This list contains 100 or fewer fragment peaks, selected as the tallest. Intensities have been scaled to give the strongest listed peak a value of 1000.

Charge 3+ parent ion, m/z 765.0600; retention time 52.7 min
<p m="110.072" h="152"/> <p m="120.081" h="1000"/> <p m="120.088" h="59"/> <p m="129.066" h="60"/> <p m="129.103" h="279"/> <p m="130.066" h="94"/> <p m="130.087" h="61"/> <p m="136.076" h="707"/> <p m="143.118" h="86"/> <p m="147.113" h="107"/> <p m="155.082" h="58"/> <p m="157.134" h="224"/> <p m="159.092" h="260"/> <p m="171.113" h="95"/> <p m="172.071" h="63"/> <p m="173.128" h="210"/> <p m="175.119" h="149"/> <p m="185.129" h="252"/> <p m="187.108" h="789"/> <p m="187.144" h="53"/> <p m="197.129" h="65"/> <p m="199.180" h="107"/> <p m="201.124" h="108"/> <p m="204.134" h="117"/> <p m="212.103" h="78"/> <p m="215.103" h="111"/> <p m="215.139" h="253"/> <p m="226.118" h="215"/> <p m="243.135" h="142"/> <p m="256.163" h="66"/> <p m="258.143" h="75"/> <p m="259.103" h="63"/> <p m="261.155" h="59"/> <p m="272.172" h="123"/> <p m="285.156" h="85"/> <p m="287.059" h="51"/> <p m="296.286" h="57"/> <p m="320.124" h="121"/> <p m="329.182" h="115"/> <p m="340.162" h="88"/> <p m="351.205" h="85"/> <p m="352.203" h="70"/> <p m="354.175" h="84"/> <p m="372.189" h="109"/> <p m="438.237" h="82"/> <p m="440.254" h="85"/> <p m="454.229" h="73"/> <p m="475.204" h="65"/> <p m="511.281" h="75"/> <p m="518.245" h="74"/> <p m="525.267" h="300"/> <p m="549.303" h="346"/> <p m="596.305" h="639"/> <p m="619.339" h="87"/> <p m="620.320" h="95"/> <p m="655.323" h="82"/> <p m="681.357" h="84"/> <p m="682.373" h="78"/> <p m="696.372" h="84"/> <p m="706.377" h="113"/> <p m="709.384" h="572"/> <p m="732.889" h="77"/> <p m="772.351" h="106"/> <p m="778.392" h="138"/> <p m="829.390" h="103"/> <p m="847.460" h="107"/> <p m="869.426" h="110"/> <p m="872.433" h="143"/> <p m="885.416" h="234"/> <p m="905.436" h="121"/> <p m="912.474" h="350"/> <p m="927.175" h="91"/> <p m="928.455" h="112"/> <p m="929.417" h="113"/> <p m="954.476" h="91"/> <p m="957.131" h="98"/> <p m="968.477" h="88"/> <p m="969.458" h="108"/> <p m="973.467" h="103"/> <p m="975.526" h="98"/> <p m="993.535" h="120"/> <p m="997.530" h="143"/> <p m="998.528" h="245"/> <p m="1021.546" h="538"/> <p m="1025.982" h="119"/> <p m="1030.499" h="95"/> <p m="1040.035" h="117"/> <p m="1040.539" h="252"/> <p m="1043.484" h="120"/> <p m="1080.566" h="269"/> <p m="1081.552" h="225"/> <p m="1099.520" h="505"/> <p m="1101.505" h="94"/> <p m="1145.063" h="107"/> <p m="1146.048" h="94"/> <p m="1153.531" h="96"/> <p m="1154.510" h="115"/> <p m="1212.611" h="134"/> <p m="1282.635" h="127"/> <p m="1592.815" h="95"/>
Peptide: DVYGGAHQTLGLSGNLIASSFGK isolated at M+1
Assignment confidence: 90%
Also possible: none in contention
Mods: none | Theoretical neutral mass: 2291.1546 Da | Backbone bonds with an ion: 12 of 22 | From protein: 4'-phosphopantetheine phosphatase (PANK4, Q9NVE7) | Species: Homo sapiens | Measured neutral mass: 2292.158 Da (M+1 peak)
Fragment matches: 120.081 imm. F, 187.108 a2, 136.076 imm. Y, 596.305 y6, 709.384 y7, 1099.520 b11, 525.267 y5, 129.103 y1-18, 1080.566 y11, 110.072 imm. H, 1212.611 b12, 993.535 y10, 204.134 y2, 929.417 b9, 215.103 b2, 372.189 int. LSGN, 147.113 y1, 975.526 y10-18, 285.156 int. GNL, 351.205 y3, 438.237 y4, 682.373 y14^2, 258.143 int. GLS, 259.103 int. SGN, 130.087 y1-17

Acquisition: Sample source (organism): Homo sapiens. The sample was digested using trypsin. The method of fragmentation was HCD.